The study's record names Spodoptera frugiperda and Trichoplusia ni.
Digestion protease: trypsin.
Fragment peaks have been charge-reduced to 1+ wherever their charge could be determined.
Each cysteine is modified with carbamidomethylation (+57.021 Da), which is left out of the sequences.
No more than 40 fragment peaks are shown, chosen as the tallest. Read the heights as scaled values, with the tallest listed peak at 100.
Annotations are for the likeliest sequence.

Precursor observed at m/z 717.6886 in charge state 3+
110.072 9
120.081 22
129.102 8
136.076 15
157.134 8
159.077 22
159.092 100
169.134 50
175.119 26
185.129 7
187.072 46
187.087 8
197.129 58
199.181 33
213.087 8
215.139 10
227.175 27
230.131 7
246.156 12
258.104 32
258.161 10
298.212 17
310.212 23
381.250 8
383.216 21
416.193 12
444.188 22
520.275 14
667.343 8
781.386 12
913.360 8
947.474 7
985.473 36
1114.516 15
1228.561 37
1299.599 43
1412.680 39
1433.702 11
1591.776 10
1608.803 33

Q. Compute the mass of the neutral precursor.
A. Taking the proton mass 1.00728 off the m/z and then multiplying by 3 gives 2150.044 Da.

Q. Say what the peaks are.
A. 175.119: y1, 246.156: y2, 383.216: y3, 520.275: y4, 667.343: y5, 781.386: y6, 985.473: y8, 1114.516: y9, 1228.561: y10, 1299.599: y11, 1412.680: y12, 1608.803: y14, 947.474: y16 2+, 187.072: b2, 444.188: b4, 1591.776: y14-NH3, 159.077: a2, 416.193: a4, 157.134: internal-LA-CO, 169.134: internal-VP-CO, 185.129: internal-LA, 197.129: internal-VP, 310.212: internal-PVL, 381.250: internal-PVLA, 110.072: imm(H), 120.081: imm(F), 159.092: imm(W)

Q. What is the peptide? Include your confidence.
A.
1. DAAWVPVLANEGFNFHHAR (high)

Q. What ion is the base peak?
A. You are looking at imm(W) at m/z 159.092, which corresponds to the immonium ion of tryptophan.

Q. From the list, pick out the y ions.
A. y1, y2, y3, y4, y5, y6, y8, y9, y10, y11, y12, y14 and y16.